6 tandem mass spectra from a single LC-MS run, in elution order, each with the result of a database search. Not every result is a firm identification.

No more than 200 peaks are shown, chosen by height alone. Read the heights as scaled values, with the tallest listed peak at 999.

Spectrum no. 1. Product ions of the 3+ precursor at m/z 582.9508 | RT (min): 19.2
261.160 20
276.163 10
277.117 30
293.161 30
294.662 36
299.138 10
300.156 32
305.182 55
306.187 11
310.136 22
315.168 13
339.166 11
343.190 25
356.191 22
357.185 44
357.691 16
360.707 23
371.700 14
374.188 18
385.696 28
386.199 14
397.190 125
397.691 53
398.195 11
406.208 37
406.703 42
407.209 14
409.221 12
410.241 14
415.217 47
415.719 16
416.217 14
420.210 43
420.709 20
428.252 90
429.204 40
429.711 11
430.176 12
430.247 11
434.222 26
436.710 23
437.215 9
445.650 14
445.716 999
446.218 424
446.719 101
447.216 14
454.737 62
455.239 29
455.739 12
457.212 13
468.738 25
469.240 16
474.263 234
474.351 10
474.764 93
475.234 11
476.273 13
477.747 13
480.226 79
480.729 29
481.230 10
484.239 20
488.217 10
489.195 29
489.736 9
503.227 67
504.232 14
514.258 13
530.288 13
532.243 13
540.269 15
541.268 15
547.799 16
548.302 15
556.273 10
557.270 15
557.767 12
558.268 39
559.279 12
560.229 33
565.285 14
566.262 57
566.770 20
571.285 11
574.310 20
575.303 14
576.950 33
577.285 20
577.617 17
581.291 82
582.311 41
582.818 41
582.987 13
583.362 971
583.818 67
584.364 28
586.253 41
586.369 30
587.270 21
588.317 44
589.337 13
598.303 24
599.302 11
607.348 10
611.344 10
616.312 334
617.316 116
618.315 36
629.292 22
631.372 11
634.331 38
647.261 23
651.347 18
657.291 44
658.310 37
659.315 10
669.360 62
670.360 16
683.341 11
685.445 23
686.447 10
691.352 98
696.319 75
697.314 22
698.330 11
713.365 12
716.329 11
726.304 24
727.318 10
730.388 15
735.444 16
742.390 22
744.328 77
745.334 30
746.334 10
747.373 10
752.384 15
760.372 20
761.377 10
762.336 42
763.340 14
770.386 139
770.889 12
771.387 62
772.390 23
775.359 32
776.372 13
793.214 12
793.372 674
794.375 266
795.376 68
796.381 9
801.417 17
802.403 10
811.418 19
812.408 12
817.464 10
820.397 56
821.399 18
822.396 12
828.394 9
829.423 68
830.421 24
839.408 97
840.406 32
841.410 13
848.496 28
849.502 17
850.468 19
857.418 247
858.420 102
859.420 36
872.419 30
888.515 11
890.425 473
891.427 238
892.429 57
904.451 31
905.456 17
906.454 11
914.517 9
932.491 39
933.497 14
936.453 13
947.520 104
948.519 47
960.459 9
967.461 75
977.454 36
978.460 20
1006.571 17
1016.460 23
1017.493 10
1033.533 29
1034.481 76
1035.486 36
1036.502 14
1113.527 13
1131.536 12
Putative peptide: GMKGELPGSPPDFEASK, probability 0.99
PTMs: none
Calculated mass: 1745.8294 Da
Ions assigned:
277.117	internal-FE
300.156	internal-GEL
305.182	y3
306.187	y3 isotope
315.168	internal-KGE
339.166	internal-PGSP
357.185	b7^2+
374.188	b4
385.696	b8^2+
386.199	b8^2+ isotope
397.190	y7^2+
397.691	y7^2+ isotope
398.195	y7^2+ 2nd isotope
416.217	y4-H2O
420.210	b9-H2O^2+
420.709	b9-H2O^2+ isotope
428.252	internal-KGEL
434.222	y4
436.710	y8-H2O^2+
437.215	y8-H2O^2+ isotope
445.716	y8^2+
446.218	y8^2+ isotope
446.719	y8^2+ 2nd isotope
468.738	b10-H2O^2+
469.240	b10-H2O^2+ isotope
475.234	a5
480.226	y9-H2O^2+
480.729	y9-H2O^2+ isotope
481.230	y9-H2O^2+ 2nd isotope
489.195	internal-PDFE
503.227	b5
504.232	b5 isotope
557.270	y11-H2O^2+
557.767	y11-H2O^2+ isotope
566.262	y11^2+
576.950	p-H2O^3+
577.285	p-H2O^3+ isotope
577.617	p-H2O^3+ 2nd isotope
581.291	y5
586.253	internal-PPDFE
588.317	a6
598.303	b6-H2O
599.302	b6-H2O isotope
616.312	b6
617.316	b6 isotope
618.315	b6 2nd isotope
657.291	internal-PPDFEA
696.319	y6
713.365	b7
742.390	a8
752.384	b8-H2O
770.386	b8
771.387	b8 isotope
772.390	b8 2nd isotope
775.359	y7-H2O
793.372	y7
794.375	y7 isotope
795.376	y7 2nd isotope
796.381	y7 3rd isotope
829.423	a9
830.421	a9 isotope
839.408	b9-H2O
840.406	b9-H2O isotope
841.410	b9-H2O 2nd isotope
857.418	b9
858.420	b9 isotope
859.420	b9 2nd isotope
872.419	y8-H2O
890.425	y8
891.427	y8 isotope
892.429	y8 2nd isotope
936.453	b10-H2O
977.454	y9
978.460	y9 isotope
1016.460	y10-H2O
1034.481	y10
1035.486	y10 isotope
1113.527	y11-H2O
1131.536	y11
Likely co-fragmented peptide: AFPDKEFLAK (2+), giving y5 607.348, y6 735.444, y7 850.468, y8 947.520

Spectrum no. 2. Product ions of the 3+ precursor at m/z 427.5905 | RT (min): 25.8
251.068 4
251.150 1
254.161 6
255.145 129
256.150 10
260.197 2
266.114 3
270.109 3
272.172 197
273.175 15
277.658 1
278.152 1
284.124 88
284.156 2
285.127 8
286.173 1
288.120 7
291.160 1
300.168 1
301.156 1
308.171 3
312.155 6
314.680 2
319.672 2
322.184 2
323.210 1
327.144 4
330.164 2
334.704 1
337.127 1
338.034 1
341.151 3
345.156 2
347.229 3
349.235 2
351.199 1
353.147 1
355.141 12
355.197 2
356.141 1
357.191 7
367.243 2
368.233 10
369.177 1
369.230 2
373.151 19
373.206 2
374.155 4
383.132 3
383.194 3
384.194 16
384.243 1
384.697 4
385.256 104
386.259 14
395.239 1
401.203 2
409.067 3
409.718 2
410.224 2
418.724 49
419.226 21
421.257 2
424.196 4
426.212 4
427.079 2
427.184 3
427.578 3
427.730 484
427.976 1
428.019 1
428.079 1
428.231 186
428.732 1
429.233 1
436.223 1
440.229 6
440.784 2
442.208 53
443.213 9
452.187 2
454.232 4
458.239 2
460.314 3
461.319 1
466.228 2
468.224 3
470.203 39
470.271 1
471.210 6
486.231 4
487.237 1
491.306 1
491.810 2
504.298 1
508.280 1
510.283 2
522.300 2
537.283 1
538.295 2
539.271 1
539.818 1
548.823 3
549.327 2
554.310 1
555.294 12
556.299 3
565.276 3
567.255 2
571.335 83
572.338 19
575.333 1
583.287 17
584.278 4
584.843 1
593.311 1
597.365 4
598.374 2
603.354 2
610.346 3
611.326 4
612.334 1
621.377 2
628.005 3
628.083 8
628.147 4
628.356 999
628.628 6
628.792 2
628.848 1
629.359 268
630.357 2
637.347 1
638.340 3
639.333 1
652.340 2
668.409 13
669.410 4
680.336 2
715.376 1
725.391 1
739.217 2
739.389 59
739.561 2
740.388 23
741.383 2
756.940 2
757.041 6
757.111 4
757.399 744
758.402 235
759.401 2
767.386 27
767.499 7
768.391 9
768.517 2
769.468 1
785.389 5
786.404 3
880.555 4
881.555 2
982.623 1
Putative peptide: LADTIVAHLSLK, probability 0.60
Ions assigned:
260.197	y2
334.704	y6^2+
347.229	y3
373.206	a4
383.194	b4-H2O
384.243	y7^2+
401.203	b4
440.784	y8^2+
460.314	y4
461.319	y4 isotope
491.306	y9^2+
539.818	y10-H2O^2+
548.823	y10^2+
549.327	y10^2+ isotope
575.333	y11-H2O^2+
597.365	y5
668.409	y6
669.410	y6 isotope
880.555	y8
881.555	y8 isotope

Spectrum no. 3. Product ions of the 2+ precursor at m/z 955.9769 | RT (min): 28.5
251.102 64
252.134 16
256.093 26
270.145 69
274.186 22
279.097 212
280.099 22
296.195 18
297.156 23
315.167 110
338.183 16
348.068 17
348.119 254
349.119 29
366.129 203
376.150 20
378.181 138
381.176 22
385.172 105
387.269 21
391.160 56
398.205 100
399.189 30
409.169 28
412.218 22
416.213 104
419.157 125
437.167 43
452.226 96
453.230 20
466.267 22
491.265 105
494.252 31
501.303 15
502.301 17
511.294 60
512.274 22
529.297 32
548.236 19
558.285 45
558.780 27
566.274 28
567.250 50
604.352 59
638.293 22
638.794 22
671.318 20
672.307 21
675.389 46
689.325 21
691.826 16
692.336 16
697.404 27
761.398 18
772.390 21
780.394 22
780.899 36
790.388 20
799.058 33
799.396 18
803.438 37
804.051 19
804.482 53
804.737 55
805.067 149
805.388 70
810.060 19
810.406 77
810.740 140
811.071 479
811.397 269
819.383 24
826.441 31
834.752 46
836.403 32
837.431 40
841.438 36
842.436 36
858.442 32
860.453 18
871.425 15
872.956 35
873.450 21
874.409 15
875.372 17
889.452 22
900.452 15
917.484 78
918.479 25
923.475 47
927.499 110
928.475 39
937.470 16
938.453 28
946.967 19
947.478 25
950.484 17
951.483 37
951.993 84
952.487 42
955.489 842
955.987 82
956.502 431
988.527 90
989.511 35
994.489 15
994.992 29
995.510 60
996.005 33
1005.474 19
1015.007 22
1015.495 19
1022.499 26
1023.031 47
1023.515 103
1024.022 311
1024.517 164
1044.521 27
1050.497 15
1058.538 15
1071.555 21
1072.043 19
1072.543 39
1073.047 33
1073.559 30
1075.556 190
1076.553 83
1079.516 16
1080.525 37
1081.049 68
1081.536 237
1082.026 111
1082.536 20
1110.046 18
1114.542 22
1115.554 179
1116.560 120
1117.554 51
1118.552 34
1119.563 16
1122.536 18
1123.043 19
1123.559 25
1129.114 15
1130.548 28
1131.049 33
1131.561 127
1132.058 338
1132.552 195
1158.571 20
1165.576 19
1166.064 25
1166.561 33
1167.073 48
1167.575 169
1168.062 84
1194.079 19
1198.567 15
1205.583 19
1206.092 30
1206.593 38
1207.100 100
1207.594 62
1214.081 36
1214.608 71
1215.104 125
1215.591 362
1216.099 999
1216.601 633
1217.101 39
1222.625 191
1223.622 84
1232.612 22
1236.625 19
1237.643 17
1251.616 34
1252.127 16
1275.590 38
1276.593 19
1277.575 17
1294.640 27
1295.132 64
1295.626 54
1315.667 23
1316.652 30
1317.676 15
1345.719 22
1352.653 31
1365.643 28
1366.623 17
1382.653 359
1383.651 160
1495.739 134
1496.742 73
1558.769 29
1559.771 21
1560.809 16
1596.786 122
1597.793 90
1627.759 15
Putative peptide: TNVTLC(cam)FSANQALLC(cam)AK, probability 0.99
PTMs: carbamidomethylation on C6 and carbamidomethylation on C15
Calculated mass: 1909.9390 Da
Protein: Probable transaldolase (tal, Q1CZW4)
Ions assigned:
297.156	b3-H2O
315.167	b3
378.181	y3
398.205	b4-H2O
399.189	b4-NH3
416.213	b4
491.265	y4
501.303	a5
511.294	b5-H2O
512.274	b5-NH3
529.297	b5
604.352	y5
671.318	b6-H2O
672.307	b6-NH3
675.389	y6
689.325	b6
691.826	y12^2+
790.388	y14-NH3^2+
803.438	y7
836.403	b7
900.452	y8-NH3
917.484	y8
946.967	p-H2O^2+
988.527	y9
1058.538	y10-NH3
1075.556	y10
1076.553	y10 isotope
1222.625	y11
1223.622	y11 isotope
1365.643	y12-NH3
1382.653	y12
1383.651	y12 isotope
1495.739	y13
1496.742	y13 isotope
1596.786	y14
1597.793	y14 isotope
Likely co-fragmented peptide: VLLHNNLPGLESQGGKVDAEALTGQC(cam)PEC(cam)QVDLVR (4+), giving y2 274.186, y3 387.269, y4 502.301, y7 889.452, y9 1115.554, y10 1275.590

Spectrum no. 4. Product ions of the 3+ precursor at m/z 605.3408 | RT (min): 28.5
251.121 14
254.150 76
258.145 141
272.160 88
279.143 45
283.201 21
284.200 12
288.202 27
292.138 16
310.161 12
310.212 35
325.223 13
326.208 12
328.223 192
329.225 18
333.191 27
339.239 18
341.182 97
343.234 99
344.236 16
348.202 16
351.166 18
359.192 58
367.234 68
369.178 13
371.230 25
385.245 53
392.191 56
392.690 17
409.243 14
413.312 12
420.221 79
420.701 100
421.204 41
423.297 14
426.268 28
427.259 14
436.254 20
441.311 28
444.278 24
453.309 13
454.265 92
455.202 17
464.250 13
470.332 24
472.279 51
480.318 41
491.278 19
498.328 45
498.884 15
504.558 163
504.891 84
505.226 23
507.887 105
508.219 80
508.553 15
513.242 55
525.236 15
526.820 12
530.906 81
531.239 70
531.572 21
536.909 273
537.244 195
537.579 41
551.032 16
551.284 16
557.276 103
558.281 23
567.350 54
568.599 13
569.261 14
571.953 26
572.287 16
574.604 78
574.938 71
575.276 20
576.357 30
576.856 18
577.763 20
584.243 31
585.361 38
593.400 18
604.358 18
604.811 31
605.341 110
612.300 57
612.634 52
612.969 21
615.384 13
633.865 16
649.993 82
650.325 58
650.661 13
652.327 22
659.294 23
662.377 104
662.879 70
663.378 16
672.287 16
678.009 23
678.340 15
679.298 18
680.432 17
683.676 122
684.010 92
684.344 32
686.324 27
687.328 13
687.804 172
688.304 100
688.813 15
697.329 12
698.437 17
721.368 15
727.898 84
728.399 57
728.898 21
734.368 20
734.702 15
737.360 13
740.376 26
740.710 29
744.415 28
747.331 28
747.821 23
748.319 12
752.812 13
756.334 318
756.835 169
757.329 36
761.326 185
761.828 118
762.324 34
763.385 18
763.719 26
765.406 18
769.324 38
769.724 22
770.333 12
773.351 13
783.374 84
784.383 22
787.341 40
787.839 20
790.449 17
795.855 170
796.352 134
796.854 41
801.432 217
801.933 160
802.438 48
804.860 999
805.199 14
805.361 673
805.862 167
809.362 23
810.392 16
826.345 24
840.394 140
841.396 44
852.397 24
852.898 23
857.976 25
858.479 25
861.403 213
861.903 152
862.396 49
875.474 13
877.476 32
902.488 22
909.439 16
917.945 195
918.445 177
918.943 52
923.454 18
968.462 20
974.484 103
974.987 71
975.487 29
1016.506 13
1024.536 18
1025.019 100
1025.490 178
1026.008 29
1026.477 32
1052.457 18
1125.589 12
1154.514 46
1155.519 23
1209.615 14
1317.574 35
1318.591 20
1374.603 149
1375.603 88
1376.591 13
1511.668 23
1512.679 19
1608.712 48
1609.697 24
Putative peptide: VLFMGDVVGRPGLQAVR, probability 0.90
PTMs: none
Calculated mass: 1813.0033 Da
Ions assigned:
526.820	y10^2+
576.357	y11^2+
576.856	y11^2+ isotope
605.341	p^3+
633.865	y12^2+
662.377	y13^2+
662.879	y13^2+ isotope
663.378	y13^2+ 2nd isotope
727.898	y14^2+
728.399	y14^2+ isotope
728.898	y14^2+ 2nd isotope
801.432	y15^2+
801.933	y15^2+ isotope
802.438	y15^2+ 2nd isotope
857.976	y16^2+
858.479	y16^2+ isotope
Likely co-fragmented peptide: LSGLTLLLPHGYEGQGPEHSSAR (4+), giving b3 258.145, y3 333.191, b4 371.230, y4 420.221, b5 472.279, y5 557.276, b6 585.361, y6 686.324, y7 783.374, y8 840.394, y9 968.462, y11 1154.514, y12 1317.574, y13 1374.603, y14 1511.668, y15 1608.712

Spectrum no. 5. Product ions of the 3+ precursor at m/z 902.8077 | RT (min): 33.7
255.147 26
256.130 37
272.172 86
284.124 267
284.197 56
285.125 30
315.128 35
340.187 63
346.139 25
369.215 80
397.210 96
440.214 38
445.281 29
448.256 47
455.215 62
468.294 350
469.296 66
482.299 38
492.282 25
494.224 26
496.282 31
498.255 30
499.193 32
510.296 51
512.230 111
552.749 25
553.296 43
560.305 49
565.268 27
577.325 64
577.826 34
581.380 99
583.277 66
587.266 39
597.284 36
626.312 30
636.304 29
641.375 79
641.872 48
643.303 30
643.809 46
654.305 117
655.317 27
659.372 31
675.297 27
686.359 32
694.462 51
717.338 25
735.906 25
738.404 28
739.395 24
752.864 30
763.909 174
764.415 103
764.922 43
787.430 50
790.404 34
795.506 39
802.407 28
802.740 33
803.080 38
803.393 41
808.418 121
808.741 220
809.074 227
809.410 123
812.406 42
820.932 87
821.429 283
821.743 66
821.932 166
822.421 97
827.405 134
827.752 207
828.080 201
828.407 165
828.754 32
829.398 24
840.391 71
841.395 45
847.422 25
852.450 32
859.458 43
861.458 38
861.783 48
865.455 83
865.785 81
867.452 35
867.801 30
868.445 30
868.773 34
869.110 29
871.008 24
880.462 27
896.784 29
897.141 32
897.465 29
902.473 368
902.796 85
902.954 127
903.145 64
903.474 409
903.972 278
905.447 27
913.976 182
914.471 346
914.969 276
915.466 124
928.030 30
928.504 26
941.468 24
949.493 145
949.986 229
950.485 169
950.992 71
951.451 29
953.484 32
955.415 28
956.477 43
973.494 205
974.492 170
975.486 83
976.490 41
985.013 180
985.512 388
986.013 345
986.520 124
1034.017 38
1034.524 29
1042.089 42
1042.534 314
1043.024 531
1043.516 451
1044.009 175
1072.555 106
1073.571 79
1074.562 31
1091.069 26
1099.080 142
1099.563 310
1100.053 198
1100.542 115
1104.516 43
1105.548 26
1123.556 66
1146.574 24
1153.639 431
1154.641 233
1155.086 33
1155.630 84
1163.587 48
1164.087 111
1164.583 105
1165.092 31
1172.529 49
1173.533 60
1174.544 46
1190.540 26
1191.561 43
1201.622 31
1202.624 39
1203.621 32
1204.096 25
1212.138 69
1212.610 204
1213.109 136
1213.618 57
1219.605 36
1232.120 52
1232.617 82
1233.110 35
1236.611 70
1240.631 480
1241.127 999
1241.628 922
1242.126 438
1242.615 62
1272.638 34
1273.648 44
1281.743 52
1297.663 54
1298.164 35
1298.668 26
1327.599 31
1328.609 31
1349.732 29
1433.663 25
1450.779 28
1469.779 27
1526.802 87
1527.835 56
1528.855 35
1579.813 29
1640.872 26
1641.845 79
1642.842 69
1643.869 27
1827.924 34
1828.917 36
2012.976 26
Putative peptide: IIGPELDAAWNGGMKPTC(cam)TLIPVPR, probability 0.99
PTMs: carbamidomethylation on C18
Calculated mass: 2705.4033 Da
Protein: RidA family protein (HNV28_02610, A0A7Y4IDU3)
Ions assigned:
255.147	y2-NH3
272.172	y2
284.124	internal-GPE
284.197	b3
285.125	internal-GPE isotope
340.187	internal-PEL
397.210	internal-IGPE
455.215	internal-PELD
468.294	y4
469.296	y4 isotope
482.299	a5
492.282	b5-H2O
510.296	b5
577.325	y10^2+
577.826	y10^2+ isotope
581.380	y5
597.284	internal-PELDAA
641.375	y11^2+
641.872	y11^2+ isotope
686.359	internal-PTC(cam)TLI
694.462	y6
738.404	b7
763.909	y14^2+
764.415	y14^2+ isotope
764.922	y14^2+ 2nd isotope
795.506	y7
808.418	y22^3+
812.406	y15-NH3^2+
820.932	y15^2+
867.452	b17-H2O^2+
880.462	b9
897.141	p-NH3^3+
905.447	y16-NH3^2+
913.976	y16^2+
914.471	y16^2+ isotope
914.969	y16^2+ 2nd isotope
915.466	y16^2+ 3rd isotope
949.493	y17^2+
949.986	y17^2+ isotope
950.485	y17^2+ 2nd isotope
950.992	y17^2+ 3rd isotope
956.477	b18^2+
985.013	y18^2+
985.512	y18^2+ isotope
986.013	y18^2+ 2nd isotope
986.520	y18^2+ 3rd isotope
1034.017	y19-NH3^2+
1034.524	y19-NH3^2+ isotope
1042.534	y19^2+
1099.080	y20^2+
1153.639	y10
1154.641	y10 isotope
1155.086	y21-NH3^2+
1163.587	y21^2+
1164.087	y21^2+ isotope
1164.583	y21^2+ 2nd isotope
1165.092	y21^2+ 3rd isotope
1212.138	y22^2+
1219.605	b12-H2O
1232.120	y23-NH3^2+
1232.617	y23-NH3^2+ isotope
1233.110	y23-NH3^2+ 2nd isotope
1240.631	y23^2+
1241.127	y23^2+ isotope
1241.628	y23^2+ 2nd isotope
1242.126	y23^2+ 3rd isotope
1281.743	y11
1469.779	y13
1526.802	y14
1640.872	y15
2012.976	b19

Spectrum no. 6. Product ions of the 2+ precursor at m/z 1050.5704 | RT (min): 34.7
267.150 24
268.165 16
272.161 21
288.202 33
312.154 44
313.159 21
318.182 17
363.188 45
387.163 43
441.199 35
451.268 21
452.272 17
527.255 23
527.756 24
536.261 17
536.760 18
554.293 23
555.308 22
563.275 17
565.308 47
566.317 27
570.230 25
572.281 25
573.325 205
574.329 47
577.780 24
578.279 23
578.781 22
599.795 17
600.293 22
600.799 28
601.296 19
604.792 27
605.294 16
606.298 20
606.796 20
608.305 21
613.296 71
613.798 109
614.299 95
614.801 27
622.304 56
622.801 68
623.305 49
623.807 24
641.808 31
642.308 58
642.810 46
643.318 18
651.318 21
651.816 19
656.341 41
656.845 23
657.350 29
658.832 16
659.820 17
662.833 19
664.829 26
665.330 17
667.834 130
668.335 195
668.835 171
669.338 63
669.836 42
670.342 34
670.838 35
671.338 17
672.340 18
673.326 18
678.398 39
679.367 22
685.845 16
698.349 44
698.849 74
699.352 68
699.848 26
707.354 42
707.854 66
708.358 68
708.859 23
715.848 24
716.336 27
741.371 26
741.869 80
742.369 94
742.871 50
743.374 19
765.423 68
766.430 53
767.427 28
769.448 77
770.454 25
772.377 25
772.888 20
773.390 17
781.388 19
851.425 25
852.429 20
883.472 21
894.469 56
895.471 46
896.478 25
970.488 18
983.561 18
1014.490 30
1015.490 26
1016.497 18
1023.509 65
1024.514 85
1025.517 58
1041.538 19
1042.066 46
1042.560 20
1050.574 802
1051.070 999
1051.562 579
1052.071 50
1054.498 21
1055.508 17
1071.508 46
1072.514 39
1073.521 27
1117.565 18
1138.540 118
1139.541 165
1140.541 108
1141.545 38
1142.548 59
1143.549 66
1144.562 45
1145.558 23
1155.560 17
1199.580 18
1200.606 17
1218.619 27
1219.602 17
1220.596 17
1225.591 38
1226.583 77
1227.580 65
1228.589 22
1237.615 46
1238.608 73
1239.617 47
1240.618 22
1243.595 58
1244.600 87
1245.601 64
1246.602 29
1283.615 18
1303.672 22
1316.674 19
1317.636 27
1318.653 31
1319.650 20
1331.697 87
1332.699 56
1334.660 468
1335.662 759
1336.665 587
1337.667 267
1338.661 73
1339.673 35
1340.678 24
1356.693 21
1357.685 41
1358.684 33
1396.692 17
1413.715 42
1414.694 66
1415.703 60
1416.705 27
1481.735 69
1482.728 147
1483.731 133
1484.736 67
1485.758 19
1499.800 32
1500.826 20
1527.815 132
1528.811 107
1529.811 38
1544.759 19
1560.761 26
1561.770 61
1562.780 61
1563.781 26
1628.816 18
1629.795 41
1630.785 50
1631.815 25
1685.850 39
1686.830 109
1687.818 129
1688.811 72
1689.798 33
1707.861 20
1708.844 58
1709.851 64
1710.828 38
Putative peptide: RDDGVVQLSFTLPVPLSEK, probability 0.90
PTMs: none
Calculated mass: 2099.1263 Da
Ions assigned:
363.188	y3
387.163	b3
555.308	y5-H2O
573.325	y5
574.329	y5 isotope
600.799	b11-H2O^2+
601.296	b11-H2O^2+ isotope
769.448	y7
770.454	y7 isotope
883.472	b8
970.488	b9
1042.066	p-NH3^2+
1042.560	p-NH3^2+ isotope
1050.574	p^2+
1051.070	p^2+ isotope
1117.565	b10
1200.606	b11-H2O
1218.619	b11
1331.697	b12
1332.699	b12 isotope
1527.815	b14
1528.811	b14 isotope
1529.811	b14 2nd isotope

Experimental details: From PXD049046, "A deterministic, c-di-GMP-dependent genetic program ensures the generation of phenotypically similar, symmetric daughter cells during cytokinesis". The sample was taken from Myxococcus xanthus. Experimental condition: material: cells; treatment: biotin 100 µM and cephalexin 35 µg/ml; time: 4 h; medium: 1% CTT liquid medium; extract: streptavidin enrichment of biotinylated proteins, on-bead tryptic digest. The peptides come from proteins digested with trypsin. Mass spectrometer: Orbitrap Exploris 480. Fragmentation method: HCD.